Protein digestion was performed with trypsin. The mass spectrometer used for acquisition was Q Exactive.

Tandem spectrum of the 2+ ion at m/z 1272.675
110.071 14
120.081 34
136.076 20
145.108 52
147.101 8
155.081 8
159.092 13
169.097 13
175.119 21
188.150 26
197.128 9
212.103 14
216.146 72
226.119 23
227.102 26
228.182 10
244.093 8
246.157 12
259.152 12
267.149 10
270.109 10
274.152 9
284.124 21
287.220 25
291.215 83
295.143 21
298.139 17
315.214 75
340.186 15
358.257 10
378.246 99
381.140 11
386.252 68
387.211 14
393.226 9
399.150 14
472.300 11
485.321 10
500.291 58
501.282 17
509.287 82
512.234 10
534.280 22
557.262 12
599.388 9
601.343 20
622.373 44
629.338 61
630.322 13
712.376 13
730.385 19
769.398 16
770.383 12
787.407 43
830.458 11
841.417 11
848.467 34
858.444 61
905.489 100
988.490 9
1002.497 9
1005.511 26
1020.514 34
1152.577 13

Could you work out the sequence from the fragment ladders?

Charge 2+ and m/z 1272.675 put the neutral mass of the precursor at 2543.335 Da.

y ladder from the C-terminus, baseline water + proton = 19.018:
y1 291.215: +272.197 = K(+144.10)
y2 378.246: +87.031 = S
y3 509.287: +131.041 = M
y4 622.373: +113.086 = L/I
y6 848.467: +226.094 = a gap consistent with E + P
y7 905.489: +57.022 = G
Step from the final y ion to the whole peptide (MH+): 1638.85 = a gap (residues unknown)

b-ion series, N-terminus onward, starting at 1.007 (a proton):
b1 216.146: +215.139 = A with the terminal +144.10
b2 315.214: +99.068 = V
b3 386.252: +71.038 = A
b4 500.291: +114.039 = N
b5 629.338: +129.047 = E
b6 730.385: +101.047 = T
b7 787.407: +57.022 = G
b8 858.444: +71.037 = A
b9 1005.511: +147.067 = F
b10 1152.577: +147.066 = F

The complement of y 905.489 lies 487.28 from b 1152.577: a gap (residues unknown)

Putting the steps together: (+144.10)-AVANETGAFF(487.28 Da)G(226.094 Da)LMSK(+144.10). This is not a full sequence. L = Leu or Ile.

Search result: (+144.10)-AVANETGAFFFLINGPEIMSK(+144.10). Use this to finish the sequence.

Gap 487.28 -> FLIN (487.279)
Gap 226.094 -> PE (226.095)
The peptide's calculated mass is 2543.334 Da.

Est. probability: 99%
Peak annotations:
- F immonium, 120.081
- intact tag, 145.108
- int. GP, 155.081
- a1, 188.150
- b1, 216.146
- int. PE, 227.102
- int. NE, 244.093
- int. FF-CO, 267.149
- int. GPE, 284.124
- a2, 287.220
- y1, 291.215
- int. FF, 295.143
- b2, 315.214
- int. PEI, 340.186
- a3, 358.257
- y2, 378.246
- b3, 386.252
- a4, 472.300
- b4, 500.291
- y3, 509.287
- a5, 601.343
- y4, 622.373
- b5, 629.338
- b6-H2O, 712.376
- b6, 730.385
- b7-H2O, 769.398
- b7-NH3, 770.383
- b7, 787.407
- y6-H2O, 830.458
- b8-NH3, 841.417
- y6, 848.467
- b8, 858.444
- y7, 905.489
- b9-NH3, 988.490
- y8-NH3, 1002.497
- b9, 1005.511
- b10, 1152.577